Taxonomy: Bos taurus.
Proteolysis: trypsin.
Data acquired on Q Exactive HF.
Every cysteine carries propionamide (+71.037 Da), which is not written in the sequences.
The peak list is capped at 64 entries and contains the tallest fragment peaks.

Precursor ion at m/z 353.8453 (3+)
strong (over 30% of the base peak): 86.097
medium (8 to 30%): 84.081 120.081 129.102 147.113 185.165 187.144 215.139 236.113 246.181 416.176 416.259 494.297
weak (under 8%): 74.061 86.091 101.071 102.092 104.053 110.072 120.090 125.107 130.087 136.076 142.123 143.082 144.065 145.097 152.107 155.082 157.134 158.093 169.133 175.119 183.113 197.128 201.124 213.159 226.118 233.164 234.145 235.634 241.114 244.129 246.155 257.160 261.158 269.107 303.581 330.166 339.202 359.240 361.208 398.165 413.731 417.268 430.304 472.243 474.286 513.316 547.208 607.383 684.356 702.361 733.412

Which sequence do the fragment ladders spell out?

Precursor at m/z 353.8453 and 3+, hence neutral mass 1058.514 Da.

Stepping through the y ions from the C-terminus, beginning from water plus a proton (19.018):
y1 175.119: +156.101 = R
y2 246.155: +71.036 = A
y3 359.240: +113.085 = L/I
y4 416.259: +57.019 = G
y5 513.316: +97.057 = P
Mass difference, last y ion to MH+: 546.21 = a gap of unknown composition

b ions in order from the N-terminus, measured from a proton (1.007):
b2 269.107: +268.100 = a gap that may be H + M (this step gives no order)
b3 416.176: +147.069 = F
b4 547.208: +131.032 = M

Partial sequence: [gap 268.100]FMPGLAR. L is written for L/I.

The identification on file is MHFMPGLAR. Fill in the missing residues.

268.100 Da is MH, whose residues add up to 268.099.
Total: 1058.515 Da calculated, 1058.514 Da from the precursor.

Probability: 0.99
Annotated peaks: 175.119 is y1; 246.155 is y2; 359.240 is y3; 416.259 is y4; 513.316 is y5; 257.160 is y5++; 269.107 is b2; 416.176 is b3; 547.208 is b4; 158.093 is y1-NH3; 398.165 is b3-H2O; 241.114 is a2; 155.082 is int PG; 339.202 is int PGLA; 86.097 is imm. L/I; 104.053 is imm. M; 110.072 is imm. H; 120.081 is imm. F